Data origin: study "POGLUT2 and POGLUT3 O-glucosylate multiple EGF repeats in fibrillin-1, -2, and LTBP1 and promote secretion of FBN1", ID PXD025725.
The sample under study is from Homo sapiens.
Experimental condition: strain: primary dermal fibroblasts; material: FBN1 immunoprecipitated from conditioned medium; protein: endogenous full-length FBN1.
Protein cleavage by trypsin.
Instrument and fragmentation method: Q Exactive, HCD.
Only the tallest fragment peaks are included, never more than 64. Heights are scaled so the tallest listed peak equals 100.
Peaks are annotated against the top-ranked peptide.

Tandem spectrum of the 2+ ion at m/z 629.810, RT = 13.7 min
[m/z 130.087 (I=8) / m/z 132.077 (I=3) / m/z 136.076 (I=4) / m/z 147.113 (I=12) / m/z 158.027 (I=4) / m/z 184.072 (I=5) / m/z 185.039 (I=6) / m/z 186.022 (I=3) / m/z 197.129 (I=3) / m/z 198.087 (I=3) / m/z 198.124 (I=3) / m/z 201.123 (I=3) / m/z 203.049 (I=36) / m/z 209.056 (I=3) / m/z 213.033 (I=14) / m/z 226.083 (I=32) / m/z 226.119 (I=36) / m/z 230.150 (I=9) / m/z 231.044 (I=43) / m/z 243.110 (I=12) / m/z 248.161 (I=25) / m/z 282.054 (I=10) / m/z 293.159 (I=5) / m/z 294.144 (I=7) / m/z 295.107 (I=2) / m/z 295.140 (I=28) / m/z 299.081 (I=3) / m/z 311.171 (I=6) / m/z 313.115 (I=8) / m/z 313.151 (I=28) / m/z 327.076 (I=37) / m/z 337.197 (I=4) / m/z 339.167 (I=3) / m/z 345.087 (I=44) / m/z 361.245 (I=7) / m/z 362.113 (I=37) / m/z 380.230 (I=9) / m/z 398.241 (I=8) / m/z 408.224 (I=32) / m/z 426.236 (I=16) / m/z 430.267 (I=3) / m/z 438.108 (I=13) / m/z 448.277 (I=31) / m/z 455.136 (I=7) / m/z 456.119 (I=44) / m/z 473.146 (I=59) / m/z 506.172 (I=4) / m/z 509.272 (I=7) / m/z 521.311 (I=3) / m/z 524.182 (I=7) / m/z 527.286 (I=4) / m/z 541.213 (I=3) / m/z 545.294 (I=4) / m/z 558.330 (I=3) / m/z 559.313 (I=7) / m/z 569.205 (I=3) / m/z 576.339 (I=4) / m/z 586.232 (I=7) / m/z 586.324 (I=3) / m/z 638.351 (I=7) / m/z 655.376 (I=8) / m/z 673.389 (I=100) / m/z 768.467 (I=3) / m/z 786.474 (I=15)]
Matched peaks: none
What it could be: no peptide assigned
Precursor neutral mass: 1257.605 Da